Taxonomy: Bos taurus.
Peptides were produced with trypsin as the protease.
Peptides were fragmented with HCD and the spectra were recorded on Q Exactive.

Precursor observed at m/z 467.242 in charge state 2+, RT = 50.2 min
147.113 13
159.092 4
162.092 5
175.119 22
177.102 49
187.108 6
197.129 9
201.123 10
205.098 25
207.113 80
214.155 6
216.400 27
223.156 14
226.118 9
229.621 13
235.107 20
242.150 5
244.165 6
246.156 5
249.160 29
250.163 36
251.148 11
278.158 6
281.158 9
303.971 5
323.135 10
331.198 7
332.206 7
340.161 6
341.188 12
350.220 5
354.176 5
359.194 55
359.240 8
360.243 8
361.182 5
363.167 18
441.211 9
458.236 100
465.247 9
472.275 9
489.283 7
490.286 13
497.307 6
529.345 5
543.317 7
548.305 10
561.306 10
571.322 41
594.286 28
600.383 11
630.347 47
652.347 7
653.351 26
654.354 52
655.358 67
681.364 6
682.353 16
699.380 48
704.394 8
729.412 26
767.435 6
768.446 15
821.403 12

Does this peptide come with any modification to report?
Nope.

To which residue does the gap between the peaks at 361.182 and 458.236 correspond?
The separation is 97.054, consistent with proline (P) at residue mass 97.053.

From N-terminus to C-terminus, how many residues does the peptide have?
Peptide length = 8 residues.

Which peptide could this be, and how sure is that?
1. SFQLPGER (0.99)

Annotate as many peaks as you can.
458.24 y4, 207.11 a2, 699.38 y6, 571.32 y5, 175.12 y1, 235.11 b2, 363.17 b3, 682.35 y6-NH3, 229.62 y4++, 341.19 y6-H2O++, 441.21 y4-NH3, 681.36 y6-H2O, 361.18 y3

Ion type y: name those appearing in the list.
y1, y3, y4, y5 and y6.

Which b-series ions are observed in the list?
b2 and b3.

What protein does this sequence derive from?
Nidogen-1 (NID1, A6QNS6), residues 349 to 356.

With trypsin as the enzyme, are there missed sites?
The peptide contains none.